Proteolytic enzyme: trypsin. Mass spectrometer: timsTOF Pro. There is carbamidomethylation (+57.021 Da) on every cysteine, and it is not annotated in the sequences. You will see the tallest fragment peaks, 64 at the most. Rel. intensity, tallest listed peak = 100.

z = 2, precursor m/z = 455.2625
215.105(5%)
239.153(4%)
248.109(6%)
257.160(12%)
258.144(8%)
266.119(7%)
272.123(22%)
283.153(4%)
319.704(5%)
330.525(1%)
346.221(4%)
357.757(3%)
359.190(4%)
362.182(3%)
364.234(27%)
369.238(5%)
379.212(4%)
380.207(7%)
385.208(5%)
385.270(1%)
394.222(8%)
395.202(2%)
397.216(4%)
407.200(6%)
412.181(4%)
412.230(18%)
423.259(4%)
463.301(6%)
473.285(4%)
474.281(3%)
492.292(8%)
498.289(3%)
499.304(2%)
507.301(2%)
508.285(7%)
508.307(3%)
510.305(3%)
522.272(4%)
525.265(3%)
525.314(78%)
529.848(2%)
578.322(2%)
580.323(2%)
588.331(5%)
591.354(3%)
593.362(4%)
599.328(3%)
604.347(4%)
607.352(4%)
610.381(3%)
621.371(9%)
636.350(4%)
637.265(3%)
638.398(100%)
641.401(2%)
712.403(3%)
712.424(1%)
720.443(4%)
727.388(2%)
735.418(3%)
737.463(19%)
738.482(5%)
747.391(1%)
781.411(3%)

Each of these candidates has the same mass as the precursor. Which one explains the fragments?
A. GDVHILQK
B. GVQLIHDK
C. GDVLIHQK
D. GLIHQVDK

C

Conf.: confident, 99%
Peak annotations:
y3	412.230
y4	525.314
y5	638.398
y5^2+	319.704
y6	737.463
y6^2+	369.238
b3	272.123
b4	385.208
b5	498.289
y2-H2O	257.160
y2-NH3	258.144
y3-H2O	394.222
y3-NH3	395.202
y4-H2O	507.301
y4-NH3	508.285
y5-NH3	621.371
y6-NH3	720.443
internal LIH	364.234
internal IHQ	379.212
internal VLIH	463.301
internal LIHQ	492.292